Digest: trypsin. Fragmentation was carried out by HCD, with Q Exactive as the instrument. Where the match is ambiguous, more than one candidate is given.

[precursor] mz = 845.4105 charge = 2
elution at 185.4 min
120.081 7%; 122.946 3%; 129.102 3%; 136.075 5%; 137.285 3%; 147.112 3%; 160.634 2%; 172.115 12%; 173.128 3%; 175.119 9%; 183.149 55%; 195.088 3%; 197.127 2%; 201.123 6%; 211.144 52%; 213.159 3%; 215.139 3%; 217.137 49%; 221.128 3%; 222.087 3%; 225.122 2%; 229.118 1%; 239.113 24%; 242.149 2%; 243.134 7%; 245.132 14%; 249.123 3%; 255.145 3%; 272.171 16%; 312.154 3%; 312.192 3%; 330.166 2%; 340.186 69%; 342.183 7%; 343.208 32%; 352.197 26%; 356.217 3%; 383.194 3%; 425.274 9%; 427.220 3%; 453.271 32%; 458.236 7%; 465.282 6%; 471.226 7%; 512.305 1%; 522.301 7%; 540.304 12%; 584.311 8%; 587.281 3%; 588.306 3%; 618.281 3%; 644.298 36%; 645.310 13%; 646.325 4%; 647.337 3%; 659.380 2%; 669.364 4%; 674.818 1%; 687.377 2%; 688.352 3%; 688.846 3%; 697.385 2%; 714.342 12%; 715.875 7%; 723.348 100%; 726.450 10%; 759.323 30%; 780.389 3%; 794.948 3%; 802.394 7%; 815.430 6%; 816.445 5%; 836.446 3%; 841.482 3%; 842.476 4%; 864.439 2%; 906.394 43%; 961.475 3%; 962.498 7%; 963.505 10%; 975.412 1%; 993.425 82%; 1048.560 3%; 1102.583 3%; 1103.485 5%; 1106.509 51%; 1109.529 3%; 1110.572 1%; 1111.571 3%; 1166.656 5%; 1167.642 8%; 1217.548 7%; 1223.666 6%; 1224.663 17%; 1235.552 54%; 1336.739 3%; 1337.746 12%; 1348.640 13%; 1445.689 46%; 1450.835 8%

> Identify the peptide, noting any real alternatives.
- MIPLELSFDGEDAPR (prob. 99%)

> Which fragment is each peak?
175.119 y_1; 272.171 y_2; 343.208 y_3; 458.236 y_4; 587.281 y_5; 644.298 y_6; 759.323 y_7; 906.394 y_8; 993.425 y_9; 1106.509 y_10; 1235.552 y_11; 618.281 y_11 2+; 1348.640 y_12; 674.818 y_12 2+; 1445.689 y_13; 723.348 y_13 2+; 245.132 b_2; 342.183 b_3; 584.311 b_5; 255.145 y_2-NH3; 975.412 y_9-H2O; 1217.548 y_11-H2O; 714.342 y_13-H2O 2+; 217.137 a_2; 173.128 internal-LS-CO; 183.149 internal-IP-CO; 201.123 internal-LS; 211.144 internal-IP; 215.139 internal-LE-CO; 225.122 internal-LE-H2O; 243.134 internal-LE; 312.154 internal-ELS-H2O; 330.166 internal-ELS; 340.186 internal-PLE; 356.217 internal-LEL; 453.271 internal-IPLE; 540.304 internal-PLELS; 120.081 imm. F

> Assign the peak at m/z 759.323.
mz=759.323; ion=y_7; description=the last 7 residues (DGEDAPR), charge 1+

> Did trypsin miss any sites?
Missed cleavages: none.

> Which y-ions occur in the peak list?
y1, y2, y3, y4, y5, y6, y7, y8, y9, y10, y11, y12 and y13.